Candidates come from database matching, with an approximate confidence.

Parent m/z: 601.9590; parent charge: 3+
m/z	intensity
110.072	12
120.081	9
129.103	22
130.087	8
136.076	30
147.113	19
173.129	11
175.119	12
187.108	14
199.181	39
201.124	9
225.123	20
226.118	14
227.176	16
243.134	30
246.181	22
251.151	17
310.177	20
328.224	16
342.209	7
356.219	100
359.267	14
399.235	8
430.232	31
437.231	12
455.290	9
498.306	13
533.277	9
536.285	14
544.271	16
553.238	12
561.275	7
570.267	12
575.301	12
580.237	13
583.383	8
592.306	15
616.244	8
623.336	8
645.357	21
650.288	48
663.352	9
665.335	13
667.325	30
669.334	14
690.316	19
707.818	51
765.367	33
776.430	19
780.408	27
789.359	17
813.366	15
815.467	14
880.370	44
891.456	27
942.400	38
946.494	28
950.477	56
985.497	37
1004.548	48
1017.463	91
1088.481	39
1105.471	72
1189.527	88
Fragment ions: 1189.527 is y(9); 707.818 is y(11) 2+; 650.288 is y(10)-H2O 2+; 880.370 is y(6); 199.181 is a(2); 1088.481 is y(8); 136.076 is Y immonium; 129.103 is y(1)-H2O; 310.177 is y(2); 147.113 is y(1); 789.359 is y(12) 2+; 227.176 is b(2); 110.072 is H immonium; 130.087 is y(1)-NH3
ID: LIYPQTAHDYEYYK - very strong
Formula: C86H118N18O25
Calculated mass: 1802.8516 Da
Matched intensity: 29%
Bond coverage: 7 of 13
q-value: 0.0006
Protein match: Uncharacterized protein (PPAR00522_LOCUS12473, A0A7S0V6V9)
Neutral mass: 1802.855 Da

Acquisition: In terms of species, the sample is from Polytomella sp. SAG 198.80. Experimental condition: strain: SAG 198.80; material: cells; medium: HAP medium with acetate (1 gC/L); time: exponential growth phase. Proteolysis: trypsin. Acquisition instrument: Q Exactive HF.